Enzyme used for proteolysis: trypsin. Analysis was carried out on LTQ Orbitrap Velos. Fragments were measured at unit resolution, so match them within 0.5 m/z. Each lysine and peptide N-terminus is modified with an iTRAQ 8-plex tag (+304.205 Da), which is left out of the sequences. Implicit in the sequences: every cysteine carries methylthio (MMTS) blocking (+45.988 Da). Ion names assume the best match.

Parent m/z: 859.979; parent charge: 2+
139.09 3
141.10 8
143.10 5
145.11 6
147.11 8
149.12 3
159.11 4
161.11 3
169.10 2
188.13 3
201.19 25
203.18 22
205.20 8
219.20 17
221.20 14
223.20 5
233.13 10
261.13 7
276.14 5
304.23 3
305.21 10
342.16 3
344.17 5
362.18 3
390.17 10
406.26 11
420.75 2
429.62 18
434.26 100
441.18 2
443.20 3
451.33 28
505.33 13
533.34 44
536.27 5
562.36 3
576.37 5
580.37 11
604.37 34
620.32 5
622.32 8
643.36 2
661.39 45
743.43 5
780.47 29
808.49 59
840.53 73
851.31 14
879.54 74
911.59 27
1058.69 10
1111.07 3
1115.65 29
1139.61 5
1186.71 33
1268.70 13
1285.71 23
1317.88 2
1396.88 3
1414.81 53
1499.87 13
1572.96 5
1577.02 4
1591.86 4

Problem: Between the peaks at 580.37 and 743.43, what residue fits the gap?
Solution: That is a gap of 163.06, so it matches tyrosine (Y) (residue mass 163.06).

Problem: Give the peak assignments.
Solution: 451.33 y1 | 580.37 y2 | 743.43 y3 | 840.53 y4 | 911.59 y5 | 1058.69 y6 | 1115.65 y7 | 1186.71 y8 | 1285.71 y9 | 434.26 b1 | 533.34 b2 | 604.37 b3 | 661.39 b4 | 808.49 b5 | 879.54 b6 | 1139.61 b8 | 1268.70 b9 | 562.36 y2-H2O | 406.26 a1 | 505.33 a2 | 576.37 a3 | 780.47 a5 | 851.31 precursor-H2O++

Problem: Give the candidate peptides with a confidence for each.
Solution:
#1 EVAGFAPYEK, 99%

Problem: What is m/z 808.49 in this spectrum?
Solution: It is b5 at m/z 808.49: the first 5 residues (EVAGF), charge 1+.

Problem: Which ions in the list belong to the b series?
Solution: b1, b2, b3, b4, b5, b6, b8 and b9.